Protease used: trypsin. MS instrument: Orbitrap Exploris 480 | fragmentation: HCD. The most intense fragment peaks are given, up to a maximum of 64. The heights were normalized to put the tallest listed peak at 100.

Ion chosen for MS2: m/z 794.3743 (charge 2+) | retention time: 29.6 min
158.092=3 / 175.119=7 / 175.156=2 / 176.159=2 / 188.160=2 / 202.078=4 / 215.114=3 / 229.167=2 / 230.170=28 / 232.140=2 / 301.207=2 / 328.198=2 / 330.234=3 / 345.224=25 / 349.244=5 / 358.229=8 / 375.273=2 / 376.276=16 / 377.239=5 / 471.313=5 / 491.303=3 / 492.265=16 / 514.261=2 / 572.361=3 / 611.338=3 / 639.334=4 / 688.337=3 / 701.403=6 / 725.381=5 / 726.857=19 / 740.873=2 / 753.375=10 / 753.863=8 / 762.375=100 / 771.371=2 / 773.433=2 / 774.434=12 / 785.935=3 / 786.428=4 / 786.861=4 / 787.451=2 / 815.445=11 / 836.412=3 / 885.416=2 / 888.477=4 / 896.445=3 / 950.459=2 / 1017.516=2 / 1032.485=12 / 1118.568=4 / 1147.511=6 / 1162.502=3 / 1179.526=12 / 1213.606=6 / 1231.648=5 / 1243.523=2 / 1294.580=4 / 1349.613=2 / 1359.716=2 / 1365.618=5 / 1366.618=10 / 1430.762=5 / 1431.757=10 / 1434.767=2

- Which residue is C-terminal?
  Arginine [R].

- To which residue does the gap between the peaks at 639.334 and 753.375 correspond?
  A difference of 114.041 is observed; it matches asparagine (N), residue mass 114.043.

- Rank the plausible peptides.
  1) (+229.16)-FDFNM(+15.99)NNDLGR, very high

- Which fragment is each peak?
  158.092 y1-NH3, 175.119 y1, 215.114 y2-NH3, 230.170 tag ion, 232.140 y2, 328.198 y3-NH3, 345.224 y3, 349.244 a1, 377.239 b1, 492.265 b2, 611.338 a3, 639.334 b3, 688.337 y6, 725.381 a4, 753.375 b4, 762.375 parent-CH4SO^2, 771.371 y7-CH4SO, 836.412 b5-CH4SO, 885.416 y8-CH4SO, 950.459 b6-CH4SO, 1032.485 y9-CH4SO, 1147.511 y10-CH4SO, 1179.526 b8-CH4SO, 1243.523 b8

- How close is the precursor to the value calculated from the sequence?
  m/z (calc) = 794.3748; error = -0.6 ppm.

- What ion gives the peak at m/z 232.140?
  At m/z 232.140 the ion is y2, which denotes the last 2 residues (GR), charge 1+.

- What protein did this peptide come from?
  4Fe-4S dicluster domain-containing protein (EU348_18225, A0A411DRM4, Chryseobacterium indologenes), residues 907 to 917 (other genes whose proteins hold it: 5).